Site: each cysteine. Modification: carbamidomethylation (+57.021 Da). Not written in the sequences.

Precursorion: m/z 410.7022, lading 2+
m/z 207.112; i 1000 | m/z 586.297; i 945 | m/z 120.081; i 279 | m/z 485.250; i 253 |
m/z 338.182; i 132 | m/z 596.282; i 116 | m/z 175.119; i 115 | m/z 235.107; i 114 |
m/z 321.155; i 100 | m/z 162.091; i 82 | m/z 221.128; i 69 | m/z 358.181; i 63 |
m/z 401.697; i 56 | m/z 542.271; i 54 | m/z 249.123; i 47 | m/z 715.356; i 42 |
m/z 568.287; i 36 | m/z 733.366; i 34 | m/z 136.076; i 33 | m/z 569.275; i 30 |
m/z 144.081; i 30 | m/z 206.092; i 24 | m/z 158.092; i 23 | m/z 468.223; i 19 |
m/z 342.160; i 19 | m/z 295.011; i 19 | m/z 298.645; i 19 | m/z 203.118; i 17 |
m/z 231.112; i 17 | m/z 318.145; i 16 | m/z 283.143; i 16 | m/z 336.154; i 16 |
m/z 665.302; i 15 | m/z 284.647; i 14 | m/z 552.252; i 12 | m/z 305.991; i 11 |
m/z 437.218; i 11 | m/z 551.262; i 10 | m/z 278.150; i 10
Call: SFTFYR - very strong
Cleavages seen: 5 of 5; Source protein: Interleukin-36 receptor antagonist protein (IL36RN, Q9UBH0); Residues: 97-102; Measured neutral mass: 819.390 Da
What each peak is: {"207.112": "a2", "586.297": "y4", "120.081": "Imm-F", "485.250": "y3", "338.182": "y2", "175.119": "y1", "235.107": "b2", "321.155": "y2-NH3", "221.128": "int. FT-CO", "358.181": "y5-H2O^2", "401.697": "precursor-H2O^2", "249.123": "int. FT", "715.356": "y5-H2O", "568.287": "y4-H2O", "733.366": "y5", "136.076": "Imm-Y", "569.275": "y4-NH3", "158.092": "y1-NH3", "468.223": "y3-NH3", "231.112": "int. FT-H2O", "318.145": "b3-H2O", "336.154": "b3", "284.647": "y4-H2O^2"}

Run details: The sample analysed here came from Homo sapiens. Cleavage enzyme: trypsin. Peptides were fragmented with HCD.